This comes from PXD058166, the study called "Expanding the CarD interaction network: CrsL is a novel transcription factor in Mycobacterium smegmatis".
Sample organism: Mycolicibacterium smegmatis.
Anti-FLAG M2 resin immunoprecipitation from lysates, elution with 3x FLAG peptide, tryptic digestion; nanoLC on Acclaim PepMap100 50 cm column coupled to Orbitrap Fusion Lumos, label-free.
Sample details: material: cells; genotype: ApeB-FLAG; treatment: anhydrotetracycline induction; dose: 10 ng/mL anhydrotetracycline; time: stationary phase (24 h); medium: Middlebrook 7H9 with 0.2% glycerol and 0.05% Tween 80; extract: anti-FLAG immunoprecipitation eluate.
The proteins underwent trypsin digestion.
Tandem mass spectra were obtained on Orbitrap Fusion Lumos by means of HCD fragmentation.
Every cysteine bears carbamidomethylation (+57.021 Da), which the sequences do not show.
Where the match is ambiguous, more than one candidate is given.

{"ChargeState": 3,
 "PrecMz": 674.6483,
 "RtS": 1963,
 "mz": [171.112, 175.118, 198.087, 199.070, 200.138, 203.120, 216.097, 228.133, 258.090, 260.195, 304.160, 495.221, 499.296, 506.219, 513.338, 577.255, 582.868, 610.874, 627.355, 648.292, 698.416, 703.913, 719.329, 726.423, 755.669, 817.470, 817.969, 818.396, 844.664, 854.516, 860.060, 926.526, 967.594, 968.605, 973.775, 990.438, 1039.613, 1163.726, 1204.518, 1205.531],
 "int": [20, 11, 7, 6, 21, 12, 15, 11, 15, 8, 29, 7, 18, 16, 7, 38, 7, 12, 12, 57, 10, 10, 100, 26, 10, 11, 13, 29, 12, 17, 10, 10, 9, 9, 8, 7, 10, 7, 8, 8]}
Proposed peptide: VTTNEESVESQVAAASDER [fairly high, 90%]
Monoisotopic mass: 2020.9185 Da
Precursor mass error: +2.2 ppm
Explained intensity: 56%
Bond coverage: 7 of 18
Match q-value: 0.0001
Protein match: Conserved membrane protein (MSMEI_0310, I7G1K3)
Protein's organism: Mycolicibacterium smegmatis
Labelled peaks: y1 (175.118) | y2 (304.160) | y4 (506.219) | y5 (577.255) | y6 (648.292) | y7 (719.329) | y8 (818.396) | b11 (1204.518) | internal VA (171.112) | internal TN-18 (198.087) | internal QV-28 (200.138) | internal TN (216.097) | internal QV (228.133) | b11 13C (1205.531)